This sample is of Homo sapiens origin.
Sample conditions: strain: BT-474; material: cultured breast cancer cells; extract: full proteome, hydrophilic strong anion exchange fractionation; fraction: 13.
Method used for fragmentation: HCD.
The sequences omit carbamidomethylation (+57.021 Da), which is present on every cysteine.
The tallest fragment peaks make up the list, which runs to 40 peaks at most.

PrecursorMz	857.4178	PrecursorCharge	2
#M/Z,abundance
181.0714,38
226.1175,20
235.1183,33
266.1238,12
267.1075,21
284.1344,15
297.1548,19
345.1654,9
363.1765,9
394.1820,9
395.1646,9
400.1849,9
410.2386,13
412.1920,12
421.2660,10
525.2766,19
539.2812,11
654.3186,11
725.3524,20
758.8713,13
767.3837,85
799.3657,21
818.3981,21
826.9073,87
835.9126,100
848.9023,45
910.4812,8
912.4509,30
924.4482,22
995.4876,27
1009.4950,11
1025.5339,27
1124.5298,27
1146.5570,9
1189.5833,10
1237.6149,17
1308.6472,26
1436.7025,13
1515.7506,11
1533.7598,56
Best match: [Carbamyl]-HPQALEAAQAELQQH
Conf.: very strong
Next best: none close
Modifications: carbamylation on the N-terminus | Calculated mass: 1712.8230 Da | Precursor error: -1.2 ppm | Intensity explained: 59% | Source protein: Fatty acid synthase (FASN, P49327)
Peak identities: 181.0714 -> b1; 226.1175 -> internal-PQ; 266.1238 -> y2-H2O; 267.1075 -> y2-NH3; 284.1344 -> y2; 297.1548 -> internal-PQA; 394.1820 -> y3-H2O; 395.1646 -> y3-NH3; 410.2386 -> internal-PQAL; 412.1920 -> y3; 525.2766 -> y4; 539.2812 -> internal-PQALE; 654.3186 -> y5; 725.3524 -> y6; 758.8713 -> y14-NH3++; 767.3837 -> y14++; 848.9023 -> prec-NH3++; 924.4482 -> y8; 995.4876 -> y9; 1124.5298 -> y10; 1237.6149 -> y11; 1308.6472 -> y12; 1436.7025 -> y13; 1515.7506 -> y14-H2O; 1533.7598 -> y14